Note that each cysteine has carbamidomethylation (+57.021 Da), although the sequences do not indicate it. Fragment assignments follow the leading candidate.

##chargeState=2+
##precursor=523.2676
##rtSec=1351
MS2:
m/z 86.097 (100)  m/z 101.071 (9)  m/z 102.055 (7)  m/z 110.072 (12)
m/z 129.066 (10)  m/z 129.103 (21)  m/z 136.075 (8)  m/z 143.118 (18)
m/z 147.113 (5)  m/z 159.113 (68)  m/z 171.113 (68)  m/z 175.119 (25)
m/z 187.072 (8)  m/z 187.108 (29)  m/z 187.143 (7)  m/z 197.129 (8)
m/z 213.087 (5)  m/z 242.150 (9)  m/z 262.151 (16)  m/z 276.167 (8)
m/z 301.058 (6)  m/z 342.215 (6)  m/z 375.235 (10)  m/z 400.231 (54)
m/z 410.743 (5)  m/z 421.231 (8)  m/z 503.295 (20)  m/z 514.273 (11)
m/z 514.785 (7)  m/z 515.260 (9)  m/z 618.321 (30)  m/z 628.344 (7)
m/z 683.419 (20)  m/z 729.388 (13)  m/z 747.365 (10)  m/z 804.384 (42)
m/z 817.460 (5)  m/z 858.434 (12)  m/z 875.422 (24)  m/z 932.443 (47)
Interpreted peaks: 175.119: y1 +R | 262.151: y2 +S | 375.235: y3 +L | 503.295: y4 +Q | 618.321: y5 +D | 747.365: y6 +E | 804.384: y7 +G | 875.422: y8 +A | 932.443: y9 +G | 171.113: b2 +LG | 242.150: b3 +A | 143.118: a2 | 129.066: int. GA | 187.072: int. GE | 86.097: imm L/I | 101.071: imm Q | 102.055: imm E
Putative peptide: LGAGEDQLSR (prob. 99%)
Elemental formula: C42H72N14O17
Calculated monoisotopic mass: 1044.5200 Da
Backbone bonds with an ion: 9 of 9
Source protein: Integral membrane protein (FRAAL0036, Q0RUM0)
Protein positions: 98-107
Taxon: Frankia alni
Observed mass: 1044.521 Da
Stretches of unproven order: none

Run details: The sample was obtained from Frankia alni ACN14a. Sample details: strain: ACN14a. Digestion was done with trypsin. Data acquired on Q Exactive.